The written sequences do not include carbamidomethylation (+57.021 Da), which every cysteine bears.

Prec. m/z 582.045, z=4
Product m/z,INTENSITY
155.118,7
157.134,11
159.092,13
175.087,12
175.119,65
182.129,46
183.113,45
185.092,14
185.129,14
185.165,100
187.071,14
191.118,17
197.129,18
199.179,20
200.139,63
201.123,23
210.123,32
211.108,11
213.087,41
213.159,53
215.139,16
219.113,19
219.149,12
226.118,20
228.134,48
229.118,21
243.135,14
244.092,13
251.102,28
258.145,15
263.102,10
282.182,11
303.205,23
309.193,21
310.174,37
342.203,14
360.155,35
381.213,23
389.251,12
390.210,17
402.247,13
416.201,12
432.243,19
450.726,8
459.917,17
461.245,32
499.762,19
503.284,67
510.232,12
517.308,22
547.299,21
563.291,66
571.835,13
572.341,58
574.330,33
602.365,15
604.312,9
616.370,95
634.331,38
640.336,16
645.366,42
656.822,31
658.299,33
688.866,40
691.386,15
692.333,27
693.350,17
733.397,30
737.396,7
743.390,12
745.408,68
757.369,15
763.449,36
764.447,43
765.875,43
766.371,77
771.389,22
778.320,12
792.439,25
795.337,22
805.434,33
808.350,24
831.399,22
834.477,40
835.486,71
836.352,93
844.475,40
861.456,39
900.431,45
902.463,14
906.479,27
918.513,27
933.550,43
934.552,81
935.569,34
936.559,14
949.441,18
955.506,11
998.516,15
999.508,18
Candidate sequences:
  YNRDGTEIPDFVLNKPQYR, probability 0.90
PTMs: none; Monoisotopic mass: 2324.1549 Da; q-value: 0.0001; From protein: 3-isopropylmalate dehydratase small subunit (leuD, Q5LX07); Residues: 48-66; Protein's organism: Ruegeria pomeroyi; Observed mass: 2324.151 Da; Order taken from the database: Y1-E7, D10-V12, P16-Y18
Explained peaks:
175.119 → y(1)
563.291 → y(4)
691.386 → y(5)
805.434 → y(6)
918.513 → y(7)
640.336 → y(10)++
688.866 → y(11)++
745.408 → y(12)++
836.352 → b(7)
949.441 → b(8)
416.201 → b(3)-H2O
808.350 → a(7)
Probably mixed in: VKEDGEIEVEIAEGVK (3+), giving y(4) 432.243, y(5) 503.284, b(6) 658.299, b(7) 771.389, y(8) 844.475, b(8) 900.431

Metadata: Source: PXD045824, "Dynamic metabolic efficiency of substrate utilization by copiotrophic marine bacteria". Species in the dataset: Alteromonas macleodii and Ruegeria pomeroyi DSS-3. Protease: trypsin. Acquisition was done on Orbitrap Fusion.